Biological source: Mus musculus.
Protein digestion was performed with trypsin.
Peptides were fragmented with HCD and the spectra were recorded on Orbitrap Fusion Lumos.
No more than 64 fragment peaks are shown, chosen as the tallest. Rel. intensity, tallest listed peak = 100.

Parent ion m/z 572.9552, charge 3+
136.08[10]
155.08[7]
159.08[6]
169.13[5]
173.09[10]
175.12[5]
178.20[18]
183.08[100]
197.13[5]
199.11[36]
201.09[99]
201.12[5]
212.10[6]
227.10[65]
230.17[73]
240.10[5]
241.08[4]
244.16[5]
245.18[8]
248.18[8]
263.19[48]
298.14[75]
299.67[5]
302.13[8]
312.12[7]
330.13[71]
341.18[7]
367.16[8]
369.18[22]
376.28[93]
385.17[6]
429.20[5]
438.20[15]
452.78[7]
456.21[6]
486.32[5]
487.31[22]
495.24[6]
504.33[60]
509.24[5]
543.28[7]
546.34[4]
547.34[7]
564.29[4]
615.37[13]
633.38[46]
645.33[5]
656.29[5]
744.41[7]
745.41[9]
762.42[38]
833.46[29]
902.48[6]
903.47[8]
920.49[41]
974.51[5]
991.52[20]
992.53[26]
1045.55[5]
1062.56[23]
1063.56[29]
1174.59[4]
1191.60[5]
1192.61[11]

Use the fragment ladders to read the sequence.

The uncharged mass of the precursor at m/z 572.9552 (3+) is 1715.844 Da.

In the y series, reading runs from the C-terminus and begins at water plus a proton (19.018):
y1 376.28: +357.26 = K(+229.16)
y2 504.33: +128.05 = Q
y3 633.38: +129.05 = E
y4 762.42: +129.04 = E
y5 833.46: +71.04 = A
y6 920.49: +87.03 = S
y7 991.52: +71.03 = A
y8 1062.56: +71.04 = A
y9 1191.60: +129.04 = E
MH+ minus the last y ion: 525.25 = unidentified residues

The b series goes from the N-terminus, and its starting value is a proton (1.007):
b2 201.09: +200.08 = tentatively A + E, order unknown
b3 330.13: +129.04 = E
b4 429.20: +99.07 = V

Between the cleavages of b 429.20 and y 1191.60, by the precursor mass: 97.06 = P

Partial sequence: {200.08}EVPEAASAEEQK(+229.16).

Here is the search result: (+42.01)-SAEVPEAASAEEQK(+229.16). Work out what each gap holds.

200.08: (+42.01)-SA, 200.080 by calculation
Calculated mass 1715.842 Da; observed 1715.844 Da.

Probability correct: 99%
Assignments:
m/z 376.28: y1+
m/z 504.33: y2+
m/z 633.38: y3+
m/z 762.42: y4+
m/z 833.46: y5+
m/z 920.49: y6+
m/z 991.52: y7+
m/z 1062.56: y8+
m/z 1191.60: y9+
m/z 201.09: b2+
m/z 330.13: b3+
m/z 429.20: b4+
m/z 486.32: y2-H2O+
m/z 487.31: y2-NH3+
m/z 244.16: y2-NH3++
m/z 615.37: y3-H2O+
m/z 744.41: y4-H2O+
m/z 902.48: y6-H2O+
m/z 183.08: b2-H2O+
m/z 312.12: b3-H2O+
m/z 173.09: a2+
m/z 302.13: a3+
m/z 159.08: int. AS
m/z 169.13: int. VP-CO
m/z 197.13: int. VP
m/z 199.11: int. PE-CO
m/z 227.10: int. PE
m/z 298.14: int. PEA
m/z 369.18: int. PEAA
m/z 456.21: int. PEAAS
m/z 230.17: tag ion
m/z 1063.56: y8+ iso1